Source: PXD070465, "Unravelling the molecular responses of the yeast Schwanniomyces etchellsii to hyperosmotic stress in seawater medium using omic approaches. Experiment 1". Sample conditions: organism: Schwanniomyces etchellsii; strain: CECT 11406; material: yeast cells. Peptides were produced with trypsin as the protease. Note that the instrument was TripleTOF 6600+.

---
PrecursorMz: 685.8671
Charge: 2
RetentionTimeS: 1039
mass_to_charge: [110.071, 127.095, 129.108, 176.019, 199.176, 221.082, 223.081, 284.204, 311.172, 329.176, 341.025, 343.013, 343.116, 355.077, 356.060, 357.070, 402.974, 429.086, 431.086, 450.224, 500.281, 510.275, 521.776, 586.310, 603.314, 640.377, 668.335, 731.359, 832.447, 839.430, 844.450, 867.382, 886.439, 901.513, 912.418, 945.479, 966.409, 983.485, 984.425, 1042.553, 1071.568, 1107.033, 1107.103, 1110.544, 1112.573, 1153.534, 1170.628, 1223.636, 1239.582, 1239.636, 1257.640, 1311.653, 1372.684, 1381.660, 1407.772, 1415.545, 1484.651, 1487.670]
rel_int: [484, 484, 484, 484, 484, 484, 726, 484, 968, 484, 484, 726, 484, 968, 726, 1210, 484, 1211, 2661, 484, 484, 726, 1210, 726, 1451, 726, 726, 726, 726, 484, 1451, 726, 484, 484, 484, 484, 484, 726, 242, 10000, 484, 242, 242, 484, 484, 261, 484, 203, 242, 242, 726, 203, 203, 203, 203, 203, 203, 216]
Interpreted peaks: 603.314 is y5 | 731.359 is y6 | 844.450 is y7 | 1042.553 is y9 | 521.776 is y9 2+ | 1170.628 is y10 | 1257.640 is y11 | 329.176 is b3 | 640.377 is b6 | 1239.636 is y11-H2O | 311.172 is b3-H2O
ID: ISQPTIQEDLAR (confident, 99%)
Modified residues: none
Elemental formula: C58H99N17O21
Calculated monoisotopic mass: 1369.7201 Da
Precursor mass error: -0.4 ppm
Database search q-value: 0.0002
Order not fixed by the main ion series: P4-T5, E8-R12